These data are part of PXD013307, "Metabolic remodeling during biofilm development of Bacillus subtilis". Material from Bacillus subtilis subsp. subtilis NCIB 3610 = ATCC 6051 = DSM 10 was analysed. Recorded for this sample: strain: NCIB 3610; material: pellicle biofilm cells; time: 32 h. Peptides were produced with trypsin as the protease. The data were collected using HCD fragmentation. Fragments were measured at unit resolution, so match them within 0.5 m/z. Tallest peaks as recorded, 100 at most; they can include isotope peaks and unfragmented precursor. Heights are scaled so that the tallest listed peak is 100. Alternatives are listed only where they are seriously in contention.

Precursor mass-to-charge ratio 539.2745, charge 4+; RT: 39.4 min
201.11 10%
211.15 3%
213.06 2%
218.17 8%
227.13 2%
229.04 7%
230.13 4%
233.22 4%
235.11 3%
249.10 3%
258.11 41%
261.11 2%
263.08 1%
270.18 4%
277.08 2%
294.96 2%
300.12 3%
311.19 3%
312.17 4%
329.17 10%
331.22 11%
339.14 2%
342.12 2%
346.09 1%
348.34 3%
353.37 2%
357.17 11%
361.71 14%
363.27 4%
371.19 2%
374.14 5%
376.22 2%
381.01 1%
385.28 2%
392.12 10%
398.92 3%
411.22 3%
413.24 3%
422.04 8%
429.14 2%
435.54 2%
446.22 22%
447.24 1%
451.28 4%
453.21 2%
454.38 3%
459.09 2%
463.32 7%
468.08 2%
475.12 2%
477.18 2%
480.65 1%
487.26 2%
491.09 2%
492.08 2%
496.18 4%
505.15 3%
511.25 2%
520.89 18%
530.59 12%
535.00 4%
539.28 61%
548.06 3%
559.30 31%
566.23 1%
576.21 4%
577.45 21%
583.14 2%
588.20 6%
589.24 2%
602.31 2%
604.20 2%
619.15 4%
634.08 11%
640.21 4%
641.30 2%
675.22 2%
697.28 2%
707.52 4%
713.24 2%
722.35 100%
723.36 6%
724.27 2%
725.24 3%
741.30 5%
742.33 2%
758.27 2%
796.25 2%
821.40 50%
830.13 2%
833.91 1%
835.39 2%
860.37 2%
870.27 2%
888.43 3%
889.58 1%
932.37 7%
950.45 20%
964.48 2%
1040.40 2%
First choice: RLPESGTFIIDEAHHFER - confident
Monoisotopic mass: 2153.0654 Da
Mass error: +1.6 ppm
Share of listed intensity explained: 13%
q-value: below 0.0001
Protein: 3'-5' exonuclease DinG (dinG, P54394)
Protein positions: 452-469
Organism: Bacillus subtilis
Identified fragments: [(451.28, "y3"), (588.20, "y4"), (725.24, "y5"), (1040.40, "y8"), (520.89, "y8++"), (577.45, "y9++"), (634.08, "y10++"), (270.18, "b2"), (496.18, "b4"), (640.21, "b6"), (741.30, "b7"), (888.43, "b8"), (589.24, "y4 13C"), (641.30, "b6 13C"), (742.33, "b7 13C"), (889.58, "b8 13C")]